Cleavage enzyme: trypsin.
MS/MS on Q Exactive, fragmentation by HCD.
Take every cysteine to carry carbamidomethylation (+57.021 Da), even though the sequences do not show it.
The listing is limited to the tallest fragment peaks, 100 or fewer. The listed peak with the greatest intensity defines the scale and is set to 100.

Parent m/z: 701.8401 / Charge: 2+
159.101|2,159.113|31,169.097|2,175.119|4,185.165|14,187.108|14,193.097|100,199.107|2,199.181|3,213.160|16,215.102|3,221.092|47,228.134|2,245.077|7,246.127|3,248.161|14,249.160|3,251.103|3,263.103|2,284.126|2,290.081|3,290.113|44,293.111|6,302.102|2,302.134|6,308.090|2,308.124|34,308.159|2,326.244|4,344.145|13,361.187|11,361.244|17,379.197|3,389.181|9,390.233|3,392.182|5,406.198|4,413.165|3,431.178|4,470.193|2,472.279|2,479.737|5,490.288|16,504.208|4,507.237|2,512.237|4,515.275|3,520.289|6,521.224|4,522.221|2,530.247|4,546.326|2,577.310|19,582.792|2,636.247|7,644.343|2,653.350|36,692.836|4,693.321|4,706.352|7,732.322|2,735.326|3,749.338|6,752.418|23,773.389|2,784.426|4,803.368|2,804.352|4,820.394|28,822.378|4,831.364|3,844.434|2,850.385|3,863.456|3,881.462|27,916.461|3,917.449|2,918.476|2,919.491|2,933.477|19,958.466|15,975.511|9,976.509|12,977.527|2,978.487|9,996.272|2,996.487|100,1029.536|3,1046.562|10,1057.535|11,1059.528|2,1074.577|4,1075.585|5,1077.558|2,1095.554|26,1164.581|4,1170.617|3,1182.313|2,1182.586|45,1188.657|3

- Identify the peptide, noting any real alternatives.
  1. GYSVDEVYELTK (99%)

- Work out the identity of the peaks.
  int SV-CO 159.11 | int SV-H2O 169.10 | int SV 187.11 | a_2 193.10 | int VD 215.10 | b_2 221.09 | int DE 245.08 | y_2 248.16 | int YS 251.10 | int SVD-H2O 284.13 | b_3-H2O 290.11 | int YE 293.11 | int SVD 302.13 | b_3 308.12 | int VDE 344.15 | y_3 361.24 | b_4-H2O 389.18 | int EVY 392.18 | int YEL 406.20 | int SVDE 431.18 | y_4-H2O 472.28 | y_4 490.29 | b_5-H2O 504.21 | int EVYE 521.22 | b_5 522.22 | y_10-H2O++ 582.79 | y_5 653.35 | precursor-H2O++ 692.84 | precursor-NH3++ 693.32 | b_7-H2O 732.32 | y_6 752.42 | y_7-H2O 863.46 | y_7 881.46 | y_8 996.49 | y_9 1095.55 | y_10-H2O 1164.58 | y_10 1182.59
Likely also present: CIKEIEAGGVLINEGPTFR (3+, m/z 701.70): y_1 175.12 | y_4 520.29 | y_5 577.31 | b_5 644.34 | y_6 706.35 | b_6 773.39 | y_7 820.39 | y_8 933.48 | b_9 958.47 | y_9 1046.56 | b_10 1057.54 | b_11 1170.62